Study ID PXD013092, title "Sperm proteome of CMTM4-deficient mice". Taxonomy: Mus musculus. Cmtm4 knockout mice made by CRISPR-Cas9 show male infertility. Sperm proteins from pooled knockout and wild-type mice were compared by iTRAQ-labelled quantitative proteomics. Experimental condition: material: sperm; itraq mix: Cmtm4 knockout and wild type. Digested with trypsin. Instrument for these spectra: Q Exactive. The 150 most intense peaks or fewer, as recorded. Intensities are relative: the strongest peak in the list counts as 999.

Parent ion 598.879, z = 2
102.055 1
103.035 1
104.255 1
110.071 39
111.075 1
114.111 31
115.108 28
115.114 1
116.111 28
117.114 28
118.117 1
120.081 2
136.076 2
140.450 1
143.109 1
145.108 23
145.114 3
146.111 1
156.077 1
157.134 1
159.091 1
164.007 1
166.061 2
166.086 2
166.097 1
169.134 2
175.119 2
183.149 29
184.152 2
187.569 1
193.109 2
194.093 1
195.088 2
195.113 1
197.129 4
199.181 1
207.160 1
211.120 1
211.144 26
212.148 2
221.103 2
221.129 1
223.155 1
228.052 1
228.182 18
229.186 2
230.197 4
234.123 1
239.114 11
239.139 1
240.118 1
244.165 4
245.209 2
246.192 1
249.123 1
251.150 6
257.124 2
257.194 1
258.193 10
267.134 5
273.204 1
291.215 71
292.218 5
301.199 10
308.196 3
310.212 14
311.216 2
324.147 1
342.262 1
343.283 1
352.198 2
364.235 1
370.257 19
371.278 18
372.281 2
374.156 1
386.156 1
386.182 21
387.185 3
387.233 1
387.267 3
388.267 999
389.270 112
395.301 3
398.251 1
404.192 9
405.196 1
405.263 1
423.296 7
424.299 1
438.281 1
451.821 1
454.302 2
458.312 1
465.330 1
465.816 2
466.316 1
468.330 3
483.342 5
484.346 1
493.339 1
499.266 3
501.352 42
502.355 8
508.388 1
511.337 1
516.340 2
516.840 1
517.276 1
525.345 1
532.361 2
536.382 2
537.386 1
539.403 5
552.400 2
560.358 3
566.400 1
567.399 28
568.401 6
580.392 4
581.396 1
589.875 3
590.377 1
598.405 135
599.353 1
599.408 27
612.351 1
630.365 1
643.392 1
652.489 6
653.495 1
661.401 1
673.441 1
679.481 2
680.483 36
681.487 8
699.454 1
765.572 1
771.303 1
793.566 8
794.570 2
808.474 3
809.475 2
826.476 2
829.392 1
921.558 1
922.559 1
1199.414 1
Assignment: [iTRAQ4plex]-LLPVLIHTF [75%]
Neutral mass: 1195.743 Da
Fragment ions: 166.086 (y1); 267.134 (y2); 404.192 (y3); 517.276 (y4); 630.365 (y5); 826.476 (y7); 258.193 (b1); 371.278 (b2); 468.330 (b3); 567.399 (b4); 680.483 (b5); 793.566 (b6); 465.816 (b7++); 516.340 (b8++); 249.123 (y2-H2O); 386.182 (y3-H2O); 499.266 (y4-H2O); 612.351 (y5-H2O); 808.474 (y7-H2O); 921.558 (y8-H2O); 230.197 (a1); 343.283 (a2); 539.403 (a4); 652.489 (a5); 765.572 (a6); 589.875 (precursor-H2O++); 110.071 (H immonium); 120.081 (F immonium); 145.108 (whole tag); 114.111 (reporter); 115.108 (reporter); 115.114 (reporter); 116.111 (reporter); 117.114 (reporter); 111.075 (H immonium M+1); 118.117 (reporter M+1); 146.111 (whole tag M+1); 372.281 (b2 M+1); 387.185 (y3-H2O M+1); 405.196 (y3 M+1); 466.316 (b7++ M+1); 516.840 (b8++ M+1); 568.401 (b4 M+1); 590.377 (precursor-H2O++ M+1); 653.495 (a5 M+1); 681.487 (b5 M+1); 794.570 (b6 M+1); 809.475 (y7-H2O M+1); 922.559 (y8-H2O M+1)